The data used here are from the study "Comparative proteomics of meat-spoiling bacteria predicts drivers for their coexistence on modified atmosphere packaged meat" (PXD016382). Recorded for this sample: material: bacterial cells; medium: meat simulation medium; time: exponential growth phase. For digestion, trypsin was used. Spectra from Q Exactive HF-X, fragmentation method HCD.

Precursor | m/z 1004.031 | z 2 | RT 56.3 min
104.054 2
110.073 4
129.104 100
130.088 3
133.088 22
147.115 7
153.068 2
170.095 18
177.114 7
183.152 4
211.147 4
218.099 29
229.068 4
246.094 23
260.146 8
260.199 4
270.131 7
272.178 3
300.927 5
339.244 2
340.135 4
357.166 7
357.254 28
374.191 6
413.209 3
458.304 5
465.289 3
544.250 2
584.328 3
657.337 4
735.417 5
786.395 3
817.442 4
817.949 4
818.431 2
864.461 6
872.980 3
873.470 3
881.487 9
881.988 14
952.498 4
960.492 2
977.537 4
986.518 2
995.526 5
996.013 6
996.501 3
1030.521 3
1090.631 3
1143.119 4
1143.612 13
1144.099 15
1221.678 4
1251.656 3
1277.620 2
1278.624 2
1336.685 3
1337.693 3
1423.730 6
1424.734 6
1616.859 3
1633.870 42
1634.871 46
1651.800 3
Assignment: NMKPLSDMLIENYTPLK, confident
PTMs: none; Formula: C89H147N21O27S2; Calculated monoisotopic mass: 2006.0217 Da; Bonds covered: 13 of 16; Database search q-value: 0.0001
Peak annotations:
y1-H2O	129.104
y14+i	1634.871
y14	1633.870
a2	218.099
y3	357.254
b2	246.094
y15²⁺+i	881.988
b10	1143.612
y15²⁺	881.487
y1	147.115
b3-NH3	357.166
y12+i	1424.734
y7	864.461
y12	1423.730
b3	374.191
precursor-NH3²⁺	995.526
y4	458.304
y6	735.417
y2	260.199
y8	977.537
y14²⁺+i	817.949
y10	1221.678
PLSDML internal	657.337
y14²⁺	817.442
b2-NH3	229.068
y9	1090.631
b7	786.395
b5	584.328
y15-NH3²⁺	872.980
PLSD internal	413.209
y1-NH3	130.088
y11+i	1337.693
y14-NH3	1616.859
b9	1030.521
y11	1336.685
Imm-M	104.054
PLSDM internal	544.250
y3-H2O	339.244